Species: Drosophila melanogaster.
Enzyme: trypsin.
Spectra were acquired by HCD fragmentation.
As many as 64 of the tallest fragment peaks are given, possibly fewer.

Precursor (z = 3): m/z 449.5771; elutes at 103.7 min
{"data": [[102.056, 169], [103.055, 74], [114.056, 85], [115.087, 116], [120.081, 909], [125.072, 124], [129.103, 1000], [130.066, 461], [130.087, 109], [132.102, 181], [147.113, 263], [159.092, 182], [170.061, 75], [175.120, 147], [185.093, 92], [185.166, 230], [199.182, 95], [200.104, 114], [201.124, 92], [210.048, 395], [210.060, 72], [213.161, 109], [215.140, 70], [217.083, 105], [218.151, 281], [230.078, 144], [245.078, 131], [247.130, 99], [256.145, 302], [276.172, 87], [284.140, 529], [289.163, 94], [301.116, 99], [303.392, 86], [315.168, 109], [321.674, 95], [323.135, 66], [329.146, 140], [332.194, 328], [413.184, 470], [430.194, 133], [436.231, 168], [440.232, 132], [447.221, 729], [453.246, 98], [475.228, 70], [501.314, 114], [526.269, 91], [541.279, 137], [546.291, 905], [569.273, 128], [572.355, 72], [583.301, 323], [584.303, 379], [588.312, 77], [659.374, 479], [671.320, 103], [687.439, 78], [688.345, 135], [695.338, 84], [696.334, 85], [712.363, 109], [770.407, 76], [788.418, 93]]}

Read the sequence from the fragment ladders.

The precursor at m/z 449.5771 with charge 3+ has a neutral mass of 1345.709 Da.

In the y series, reading runs from the C-terminus and begins at water plus a proton (19.018):
y1 147.113: +128.095 = K
y2 218.151: +71.038 = A
y3 332.194: +114.043 = N
y4 447.221: +115.027 = D
y5 546.291: +99.070 = V
y6 659.374: +113.083 = L/I
y7 788.418: +129.044 = E
MH+ minus the last y ion: 558.30 = unidentified residues

From the N-terminus, the b series, with one proton (1.007) as its origin:
b2 276.172: +275.165 = a gap (could be F + K, in either order)
b ion 688.345: +412.173 = unidentified residues

Between the cleavages of b 276.172 and y 788.418, by the precursor mass: 283.13 = a gap (could be P + W, in either order)

These steps get as far as [275.165][283.13]ELVDNAK, leaving the gaps open. L stands for leucine or isoleucine, which have the same mass.

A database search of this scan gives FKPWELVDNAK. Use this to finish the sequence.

- FK: calculated 275.163, observed 275.165
- PW: calculated 283.132, observed 283.13
Its calculated mass is 1345.703 Da, and the precursor gives 1345.709.

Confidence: 99%
Fragment annotation:
E immonium 102.056
F immonium 120.081
y1-H2O+ 129.103
y1-NH3+ 130.087
y1+ 147.113
W immonium 159.092
y2-NH3+ 201.124
y2+ 218.151
b2+ 276.172
int. DNA 301.116
y3-NH3+ 315.168
y6-NH3++ 321.674
int. VDN 329.146
y3+ 332.194
int. PWE 413.184
y4-NH3+ 430.194
y4+ 447.221
int. PWEL 526.269
int. KPWE 541.279
y5+ 546.291
y6+ 659.374
b5-NH3+ 671.320
b5+ 688.345
y7-H2O+ 770.407
y7+ 788.418